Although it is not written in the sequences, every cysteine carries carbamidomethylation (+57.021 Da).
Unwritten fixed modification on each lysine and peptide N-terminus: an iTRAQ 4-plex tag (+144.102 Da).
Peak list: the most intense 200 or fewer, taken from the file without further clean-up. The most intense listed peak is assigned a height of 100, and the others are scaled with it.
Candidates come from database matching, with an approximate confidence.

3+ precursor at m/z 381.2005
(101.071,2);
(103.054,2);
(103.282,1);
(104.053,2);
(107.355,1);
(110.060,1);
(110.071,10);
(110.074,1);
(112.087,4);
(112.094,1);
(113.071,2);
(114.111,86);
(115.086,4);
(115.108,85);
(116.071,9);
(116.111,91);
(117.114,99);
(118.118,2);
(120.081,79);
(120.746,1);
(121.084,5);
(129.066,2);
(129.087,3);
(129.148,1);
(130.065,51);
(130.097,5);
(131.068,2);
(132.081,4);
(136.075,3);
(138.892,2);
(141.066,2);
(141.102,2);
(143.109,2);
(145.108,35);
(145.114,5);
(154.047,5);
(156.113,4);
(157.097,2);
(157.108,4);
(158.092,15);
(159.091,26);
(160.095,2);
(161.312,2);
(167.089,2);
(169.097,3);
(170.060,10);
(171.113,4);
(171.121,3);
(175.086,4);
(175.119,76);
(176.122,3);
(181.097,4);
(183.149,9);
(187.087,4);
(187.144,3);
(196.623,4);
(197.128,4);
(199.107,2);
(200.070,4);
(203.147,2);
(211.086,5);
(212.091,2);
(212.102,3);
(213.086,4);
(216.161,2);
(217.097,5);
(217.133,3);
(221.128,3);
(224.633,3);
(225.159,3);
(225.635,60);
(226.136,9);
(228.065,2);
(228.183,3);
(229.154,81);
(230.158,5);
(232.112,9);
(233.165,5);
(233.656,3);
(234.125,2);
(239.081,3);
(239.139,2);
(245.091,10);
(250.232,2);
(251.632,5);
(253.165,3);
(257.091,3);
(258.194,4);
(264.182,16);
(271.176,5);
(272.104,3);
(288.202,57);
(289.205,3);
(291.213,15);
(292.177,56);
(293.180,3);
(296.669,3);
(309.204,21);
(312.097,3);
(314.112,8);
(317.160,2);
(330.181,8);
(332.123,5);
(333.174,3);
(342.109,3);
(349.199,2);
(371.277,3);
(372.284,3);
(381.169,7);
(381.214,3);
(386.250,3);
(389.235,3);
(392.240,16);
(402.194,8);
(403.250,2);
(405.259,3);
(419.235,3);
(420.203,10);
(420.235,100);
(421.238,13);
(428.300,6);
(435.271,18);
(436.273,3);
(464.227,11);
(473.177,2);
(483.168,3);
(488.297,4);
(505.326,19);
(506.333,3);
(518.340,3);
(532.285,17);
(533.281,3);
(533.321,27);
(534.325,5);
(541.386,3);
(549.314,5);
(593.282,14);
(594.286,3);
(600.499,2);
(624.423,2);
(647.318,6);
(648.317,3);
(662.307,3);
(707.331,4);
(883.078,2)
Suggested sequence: FWDNFLR
Conf.: 99%
Modified residues: only the fixed ones; Elemental formula: C53[13C]3H76N13[15N]O12; Precursor mass error: -3.6 ppm; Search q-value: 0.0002; From protein: NADH dehydrogenase [ubiquinone] 1 beta subcomplex subunit 6 (Ndufb6, Q3UIU2); Residues: 46-52; Precursor neutral mass: 1140.580 Da
Assigned peaks: 117.114 (reporter) | 116.111 (reporter) | 114.111 (reporter) | 115.108 (reporter) | 120.081 (imm. F) | 175.119 (y1) | 288.202 (y2) | 292.177 (b1) | 145.108 (whole tag) | 159.091 (imm. W) | 435.271 (y3) | 532.285 (y4-NH3) | 264.182 (a1) | 158.092 (y1-NH3) | 593.282 (b3) | 647.318 (y5-NH3) | 121.084 (imm. F isotope) | 549.314 (y4) | 271.176 (y2-NH3) | 112.087 (imm. R-NH3) | 157.108 (y1-H2O) | 707.331 (b4) | 293.180 (b1 isotope) | 289.205 (y2 isotope) | 176.122 (y1 isotope) | 594.286 (b3 isotope) | 648.317 (y5-NH3 isotope) | 436.273 (y3 isotope) | 160.095 (imm. W isotope) | 118.118 (reporter isotope)

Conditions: The analysed material came from Mus musculus. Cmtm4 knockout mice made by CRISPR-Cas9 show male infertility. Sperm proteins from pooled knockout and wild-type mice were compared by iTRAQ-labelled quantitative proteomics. Conditions of this sample: material: sperm; itraq mix: Cmtm4 knockout and wild type. Digest: trypsin. The spectra were recorded on Q Exactive.